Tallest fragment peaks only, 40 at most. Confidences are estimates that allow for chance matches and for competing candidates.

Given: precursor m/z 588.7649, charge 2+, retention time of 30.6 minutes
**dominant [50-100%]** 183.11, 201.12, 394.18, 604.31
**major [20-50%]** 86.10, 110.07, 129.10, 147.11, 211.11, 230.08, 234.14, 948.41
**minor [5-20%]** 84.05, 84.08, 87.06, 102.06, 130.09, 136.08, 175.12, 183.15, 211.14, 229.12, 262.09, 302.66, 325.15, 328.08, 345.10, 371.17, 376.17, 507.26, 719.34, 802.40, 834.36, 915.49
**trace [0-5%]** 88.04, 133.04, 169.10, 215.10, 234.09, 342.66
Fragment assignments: y1+ +K at 147.11 | y2+ +S at 234.14 | y3+ +C(+57.02) at 394.18 | y4+ +I at 507.26 | y5+ +P at 604.31 | y5++ at 302.66 | y6+ +D at 719.34 | y7+ +D at 834.36 | y8+ +N at 948.41 | b2+ +EV at 229.12 | y1-H2O+ at 129.10 | y1-NH3+ at 130.09 | y3-H2O+ at 376.17 | b2-H2O+ at 211.11 | b3-H2O+ at 325.15 | a1+ at 102.06 | a2+ at 201.12 | int(PI-CO) at 183.15 | int(PI) at 211.14 | int(ND) at 230.08 | int(NDD) at 345.10 | int(PIC(+57.02)) at 371.17 | immonium E-H2O at 84.05 | immonium K-NH3 at 84.08 | immonium L/I at 86.10 | immonium N at 87.06 | immonium D at 88.04 | immonium C(cam) at 133.04
Sequence: EVNDDPIC(+57.02)SK, secure
Modifications: carbamidomethylation on C8 | Chemical formula: C47H77N13O20S | Calculated mass: 1175.5129 Da | Intensity explained: 79% | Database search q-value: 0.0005 | Protein: Uncharacterized protein (DPMN_103552, A0A9D4HEH7) | Organism: Dreissena polymorpha | Precursor neutral mass: 1175.515 Da

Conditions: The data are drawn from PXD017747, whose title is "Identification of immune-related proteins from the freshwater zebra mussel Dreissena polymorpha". Material from Dreissena polymorpha was analysed. The peptides come from proteins digested with trypsin. Spectrometer: Q Exactive HF.